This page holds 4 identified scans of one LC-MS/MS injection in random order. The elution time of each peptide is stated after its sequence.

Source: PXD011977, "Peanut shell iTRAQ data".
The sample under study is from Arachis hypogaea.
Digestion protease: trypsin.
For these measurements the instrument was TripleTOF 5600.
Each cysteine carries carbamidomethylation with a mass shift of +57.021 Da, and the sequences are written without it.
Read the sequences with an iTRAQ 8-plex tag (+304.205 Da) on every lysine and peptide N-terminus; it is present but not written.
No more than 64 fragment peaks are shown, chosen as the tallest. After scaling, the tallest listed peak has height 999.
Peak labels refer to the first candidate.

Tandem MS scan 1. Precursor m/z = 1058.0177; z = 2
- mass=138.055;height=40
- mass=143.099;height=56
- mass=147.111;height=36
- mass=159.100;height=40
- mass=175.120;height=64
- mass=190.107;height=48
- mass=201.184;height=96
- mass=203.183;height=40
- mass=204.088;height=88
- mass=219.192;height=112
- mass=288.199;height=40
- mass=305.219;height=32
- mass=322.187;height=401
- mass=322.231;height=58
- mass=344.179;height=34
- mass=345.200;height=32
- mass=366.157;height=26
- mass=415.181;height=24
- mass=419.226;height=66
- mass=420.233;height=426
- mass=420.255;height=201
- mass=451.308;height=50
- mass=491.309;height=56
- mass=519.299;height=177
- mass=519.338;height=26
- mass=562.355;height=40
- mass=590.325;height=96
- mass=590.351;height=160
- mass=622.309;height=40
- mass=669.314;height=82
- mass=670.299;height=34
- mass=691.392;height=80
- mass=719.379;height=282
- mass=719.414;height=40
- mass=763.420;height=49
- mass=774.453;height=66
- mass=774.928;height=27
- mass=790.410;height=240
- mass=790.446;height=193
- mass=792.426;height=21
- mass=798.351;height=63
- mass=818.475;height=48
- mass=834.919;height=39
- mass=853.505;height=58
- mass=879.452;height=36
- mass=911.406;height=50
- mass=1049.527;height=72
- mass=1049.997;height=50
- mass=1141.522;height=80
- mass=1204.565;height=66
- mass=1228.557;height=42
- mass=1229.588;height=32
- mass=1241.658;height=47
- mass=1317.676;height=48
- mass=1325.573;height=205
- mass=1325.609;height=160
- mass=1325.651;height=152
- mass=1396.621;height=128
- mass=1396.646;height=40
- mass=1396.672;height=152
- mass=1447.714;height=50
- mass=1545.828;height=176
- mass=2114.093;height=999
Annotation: 175.120 [y1 +R]; 322.187 [y2 +F]; 669.314 [y5 +MTD]; 798.351 [y6 +E]; 1141.522 [y9 +TEI]; 1228.557 [y10 +S]; 1325.609 [y11 +P]; 1396.646 [y12 +A]; 420.233 [b1 +D]; 519.299 [b2 +V]; 590.351 [b3 +A]; 719.379 [b4 +E]; 790.410 [b5 +A]; 1317.676 [b10]; 491.309 [a2]; 562.355 [a3]; 691.392 [a4]; 415.181 [internal-PSTE]
Peptide candidates: {"DVAEAPSTEIEMTDFR": "99%"}
tR = 26.0 min

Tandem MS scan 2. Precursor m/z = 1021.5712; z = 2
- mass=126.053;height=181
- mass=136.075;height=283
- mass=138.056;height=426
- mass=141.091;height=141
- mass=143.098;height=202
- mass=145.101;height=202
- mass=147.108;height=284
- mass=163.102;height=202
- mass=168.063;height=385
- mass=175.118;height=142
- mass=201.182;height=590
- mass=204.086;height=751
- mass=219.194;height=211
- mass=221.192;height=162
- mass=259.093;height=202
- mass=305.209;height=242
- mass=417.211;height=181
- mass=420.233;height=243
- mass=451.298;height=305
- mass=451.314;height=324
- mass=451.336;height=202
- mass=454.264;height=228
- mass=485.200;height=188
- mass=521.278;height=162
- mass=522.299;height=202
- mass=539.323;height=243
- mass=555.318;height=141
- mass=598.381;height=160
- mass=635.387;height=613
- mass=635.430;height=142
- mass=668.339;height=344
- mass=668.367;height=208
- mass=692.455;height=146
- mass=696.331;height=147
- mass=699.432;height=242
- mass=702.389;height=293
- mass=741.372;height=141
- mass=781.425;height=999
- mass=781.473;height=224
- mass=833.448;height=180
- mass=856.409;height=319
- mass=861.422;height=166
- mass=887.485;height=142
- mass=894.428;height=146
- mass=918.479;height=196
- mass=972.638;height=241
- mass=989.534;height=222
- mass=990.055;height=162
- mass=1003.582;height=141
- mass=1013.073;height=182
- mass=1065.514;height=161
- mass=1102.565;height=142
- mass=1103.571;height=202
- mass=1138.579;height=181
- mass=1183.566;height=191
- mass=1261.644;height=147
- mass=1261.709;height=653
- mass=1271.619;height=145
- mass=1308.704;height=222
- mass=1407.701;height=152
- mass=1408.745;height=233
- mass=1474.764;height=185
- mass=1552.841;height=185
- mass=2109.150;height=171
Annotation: 451.314 [y1 +K]; 635.387 [y3 +PS]; 1261.709 [y9]; 420.233 [b1 +D]; 521.278 [b2 +T]; 668.367 [b3 +F]; 781.425 [b4 +L]; 1138.579 [b7 +PME]; 1308.704 [b9 +LG]; 1013.073 [prec-NH3^2]; 305.209 [whole tag]
Peptide candidates: {"DTFLPMELGVPSK": "98%"}
tR = 37.3 min

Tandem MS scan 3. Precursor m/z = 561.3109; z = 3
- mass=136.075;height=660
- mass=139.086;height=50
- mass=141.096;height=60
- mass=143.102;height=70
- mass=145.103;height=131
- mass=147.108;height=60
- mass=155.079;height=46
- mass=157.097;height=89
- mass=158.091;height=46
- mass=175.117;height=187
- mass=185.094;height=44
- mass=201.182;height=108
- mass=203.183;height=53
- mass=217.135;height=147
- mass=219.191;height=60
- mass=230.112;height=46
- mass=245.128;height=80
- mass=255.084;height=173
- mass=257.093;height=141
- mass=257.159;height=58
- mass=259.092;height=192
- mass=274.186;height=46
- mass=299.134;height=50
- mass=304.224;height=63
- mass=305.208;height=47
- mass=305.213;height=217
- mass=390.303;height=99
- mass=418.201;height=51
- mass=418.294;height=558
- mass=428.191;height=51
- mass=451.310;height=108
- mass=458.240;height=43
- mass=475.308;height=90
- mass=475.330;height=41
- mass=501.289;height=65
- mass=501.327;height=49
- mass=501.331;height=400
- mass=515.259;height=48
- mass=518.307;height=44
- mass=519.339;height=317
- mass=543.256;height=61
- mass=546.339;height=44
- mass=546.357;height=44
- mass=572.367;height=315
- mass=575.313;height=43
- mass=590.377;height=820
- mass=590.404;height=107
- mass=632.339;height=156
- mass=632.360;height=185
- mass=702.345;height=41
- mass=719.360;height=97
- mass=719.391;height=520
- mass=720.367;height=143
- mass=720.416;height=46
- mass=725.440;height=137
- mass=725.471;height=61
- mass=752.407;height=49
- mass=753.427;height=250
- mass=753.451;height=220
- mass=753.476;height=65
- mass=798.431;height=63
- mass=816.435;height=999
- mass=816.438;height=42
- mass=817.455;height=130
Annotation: 175.117 [y1 +R]; 274.186 [y2 +V]; 518.307 [y4 +PF]; 632.360 [y6 +GG]; 719.391 [y7 +S]; 816.438 [y8 +P]; 418.294 [b1 +I]; 519.339 [b2 +T]; 590.377 [b3 +A]; 753.451 [b4 +Y]; 158.091 [y1-NH3]; 257.159 [y2-NH3]; 501.289 [y4-NH3]; 702.345 [y7-NH3]; 798.431 [y8-H2O]; 501.331 [b2-H2O]; 572.367 [b3-H2O]; 390.303 [a1]; 155.079 [internal-GP]; 217.135 [internal-PF-CO]; 245.128 [internal-PF]; 299.134 [internal-PSGG]; 543.256 [internal-PSGGPF]; 136.075 [Y immonium]; 305.213 [whole tag]
Peptide candidates: {"ITAYLPSGGPFVR": "99%"}
tR = 41.0 min

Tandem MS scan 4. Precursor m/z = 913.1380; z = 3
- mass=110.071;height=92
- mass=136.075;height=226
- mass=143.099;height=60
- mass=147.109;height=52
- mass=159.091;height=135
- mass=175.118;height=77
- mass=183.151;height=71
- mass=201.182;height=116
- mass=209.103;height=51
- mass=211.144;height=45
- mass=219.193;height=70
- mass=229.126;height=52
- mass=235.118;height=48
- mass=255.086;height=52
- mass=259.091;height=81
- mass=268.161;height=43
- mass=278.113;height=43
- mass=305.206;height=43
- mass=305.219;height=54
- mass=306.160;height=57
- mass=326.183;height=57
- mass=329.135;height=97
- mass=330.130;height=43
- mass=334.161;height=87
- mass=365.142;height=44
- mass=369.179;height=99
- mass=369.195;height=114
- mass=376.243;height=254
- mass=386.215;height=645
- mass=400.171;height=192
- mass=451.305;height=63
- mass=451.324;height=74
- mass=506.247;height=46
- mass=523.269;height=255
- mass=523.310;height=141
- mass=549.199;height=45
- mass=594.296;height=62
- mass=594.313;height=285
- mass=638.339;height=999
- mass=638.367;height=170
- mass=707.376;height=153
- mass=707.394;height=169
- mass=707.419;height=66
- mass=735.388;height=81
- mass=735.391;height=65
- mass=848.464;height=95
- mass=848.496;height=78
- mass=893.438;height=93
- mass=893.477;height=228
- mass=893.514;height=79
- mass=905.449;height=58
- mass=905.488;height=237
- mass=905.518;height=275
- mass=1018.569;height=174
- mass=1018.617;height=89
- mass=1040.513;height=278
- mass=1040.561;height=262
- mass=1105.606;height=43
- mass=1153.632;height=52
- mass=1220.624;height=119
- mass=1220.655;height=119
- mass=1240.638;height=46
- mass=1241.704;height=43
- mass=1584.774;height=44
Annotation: 175.118 [y1 +R]; 386.215 [y4 +PGG]; 523.269 [y5 +H]; 594.313 [y6 +A]; 707.394 [y7 +I]; 893.477 [y8 +W]; 1040.561 [y9 +F]; 1153.632 [y10 +I]; 1240.638 [y11 +S]; 376.243 [b1 +A]; 523.310 [b2 +F]; 638.339 [b3 +D]; 735.391 [b4 +P]; 848.496 [b5 +L]; 905.518 [b6 +G]; 1018.569 [b7 +I]; 1105.606 [b8 +S]; 1220.655 [b9 +D]; 1584.774 [b12 +YNS]; 369.195 [y4-NH3]; 506.247 [y5-NH3]; 209.103 [internal-AH]; 211.144 [internal-PL]; 235.118 [internal-HP]; 278.113 [internal-YN]; 365.142 [internal-YNS]; 110.071 [H immonium]; 136.075 [Y immonium]; 159.091 [W immonium]
Peptide candidates: {"AFDPLGISDYNSIFWIAHPGGR": "99%"}
tR = 54.4 min